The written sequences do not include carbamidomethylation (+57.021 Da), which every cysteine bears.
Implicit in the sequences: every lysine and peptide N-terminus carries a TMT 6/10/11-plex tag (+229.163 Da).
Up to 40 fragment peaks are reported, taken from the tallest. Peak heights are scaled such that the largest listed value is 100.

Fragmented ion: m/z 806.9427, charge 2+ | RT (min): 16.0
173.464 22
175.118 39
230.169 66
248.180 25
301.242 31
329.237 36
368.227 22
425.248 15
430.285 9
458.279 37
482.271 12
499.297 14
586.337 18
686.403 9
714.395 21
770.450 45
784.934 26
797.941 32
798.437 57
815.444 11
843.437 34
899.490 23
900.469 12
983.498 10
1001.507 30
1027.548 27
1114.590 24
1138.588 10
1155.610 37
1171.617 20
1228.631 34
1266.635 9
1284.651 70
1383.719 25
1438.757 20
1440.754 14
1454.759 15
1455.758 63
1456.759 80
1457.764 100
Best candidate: VEQQEGTLGGPIR
ID confidence: 99%
Other possibilities: none close
PTMs: only the fixed ones
Theoretical neutral mass: 1611.8783 Da
Mass error: -4.6 ppm
Bonds covered: 10 of 12
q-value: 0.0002
Protein match: Putative cohesin complex protein (CTHT_0056640, G0SCB6)
Taxon: Chaetomium thermophilum
Fragment ions: y1 at 175.118 | tag ion at 230.169 | a1 at 301.242 | b1 at 329.237 | y3-NH3 at 368.227 | y4-NH3 at 425.248 | a2 at 430.285 | b2 at 458.279 | y5-NH3 at 482.271 | y5 at 499.297 | b3 at 586.337 | a4 at 686.403 | b4 at 714.395 | y8 at 770.450 | precursor-H2O²⁺ at 797.941 | precursor-NH3²⁺ at 798.437 | a5 at 815.444 | b5 at 843.437 | y9 at 899.490 | b7-H2O at 983.498 | b7 at 1001.507 | y10 at 1027.548 | b8 at 1114.590 | y11-NH3 at 1138.588 | y11 at 1155.610 | b9 at 1171.617 | b10 at 1228.631 | y12-H2O at 1266.635 | y12 at 1284.651 | b12 at 1438.757

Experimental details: Species: Thermochaetoides thermophila. Sample conditions: strain: CGMCC 3.17990; material: mycelium; medium: CCM medium; time: 3 days growth; temperature: 30, 50 and 55 °C mixed in one TMT set; fraction: 10. Digestion was done with trypsin. Run on Q Exactive Plus, fragmented with HCD.